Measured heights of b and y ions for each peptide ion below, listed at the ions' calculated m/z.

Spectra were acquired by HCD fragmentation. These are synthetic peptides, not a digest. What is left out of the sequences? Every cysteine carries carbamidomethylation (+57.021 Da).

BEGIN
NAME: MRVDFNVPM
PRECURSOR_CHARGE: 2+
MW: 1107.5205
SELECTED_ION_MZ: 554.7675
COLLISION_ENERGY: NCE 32
# Ion m/z, Intensity %, annotation
247.11, 100, y2
763.36, 44, b6
862.42, 40, b7
502.24, 7, b4
649.31, 4, b5
382.18, 2, b6^2+
150.06, 1, y1
346.18, 1, y3
END

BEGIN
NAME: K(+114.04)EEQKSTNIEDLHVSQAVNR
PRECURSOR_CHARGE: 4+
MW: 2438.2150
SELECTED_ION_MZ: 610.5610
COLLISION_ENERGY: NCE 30
# Ion m/z, Intensity %, annotation
674.36, 100, y6
512.29, 79, y9^2+
634.32, 53, y11^2+
773.43, 51, y7
708.83, 44, b11^2+
690.87, 35, y12^2+
556.27, 33, b13^3+
747.89, 30, y13^2+
587.33, 29, y5
455.75, 27, y8^2+
690.02, 22, y18^3+
733.03, 21, y19^3+
841.93, 19, y15^2+
798.41, 17, y14^2+
459.27, 16, y4
684.67, 16, b17^3+
569.80, 14, y10^2+
765.38, 14, b12^2+
372.19, 13, b2
530.26, 11, b8^2+
586.80, 11, b9^2+
589.30, 10, b14^3+
388.23, 9, y3
501.23, 9, b3
604.32, 9, y16^3+
629.29, 9, b4
833.91, 8, b13^2+
910.49, 8, y8
473.24, 7, b7^2+
757.38, 7, b5
175.12, 6, y1
618.31, 6, b15^3+
289.16, 5, y2
422.71, 5, b6^2+
647.00, 5, y17^3+
651.32, 4, b10^2+
905.97, 4, y16^2+
387.22, 3, y7^2+
423.22, 3, y11^3+
660.99, 3, b16^3+
945.46, 3, b7
1059.51, 3, b8
294.17, 2, y5^2+
379.20, 2, b5^2+
532.61, 2, y14^3+
561.62, 2, y15^3+
844.42, 2, b6
337.68, 1, y6^2+
460.91, 1, y12^3+
1023.57, 1, y9
END

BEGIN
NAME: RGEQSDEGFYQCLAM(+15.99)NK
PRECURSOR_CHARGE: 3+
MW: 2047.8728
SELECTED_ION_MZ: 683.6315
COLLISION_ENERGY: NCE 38
# Ion m/z, Intensity %, annotation
859.35, 100, b8
673.29, 71, b6
1006.42, 68, b9
479.23, 33, y4
802.33, 28, b7
261.16, 25, y2
408.19, 24, y3
752.34, 24, y6
592.31, 15, y5
1169.49, 15, b10
471.23, 12, b4
343.17, 11, b3
558.26, 11, b5
147.11, 7, y1
880.40, 7, y7
1043.46, 6, y8
1297.54, 6, b11
214.13, 3, b2
END

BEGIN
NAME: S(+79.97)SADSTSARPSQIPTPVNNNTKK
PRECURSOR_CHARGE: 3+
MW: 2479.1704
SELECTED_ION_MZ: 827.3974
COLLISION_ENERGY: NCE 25
# Ion m/z, Intensity %, annotation
556.81, 100, y10^2+
1112.61, 91, y10
914.51, 42, y8
1078.06, 39, y20^2+
1020.55, 33, y19^2+
457.76, 28, y8^2+
1368.58, 26, b13
684.79, 24, b13^2+
926.51, 22, y17^2+
977.03, 22, y18^2+
628.25, 14, b12^2+
613.35, 12, y11^2+
1015.55, 12, y9
769.42, 11, y14^2+
882.99, 11, y16^2+
943.35, 11, b9
1255.49, 10, b12
326.07, 9, b3
847.47, 7, y15^2+
441.10, 5, b4
733.32, 5, b14^2+
528.13, 4, b5
718.38, 4, y6
255.04, 3, b2
783.84, 3, b15^2+
147.11, 2, y1
564.22, 2, b11^2+
604.34, 2, y5
END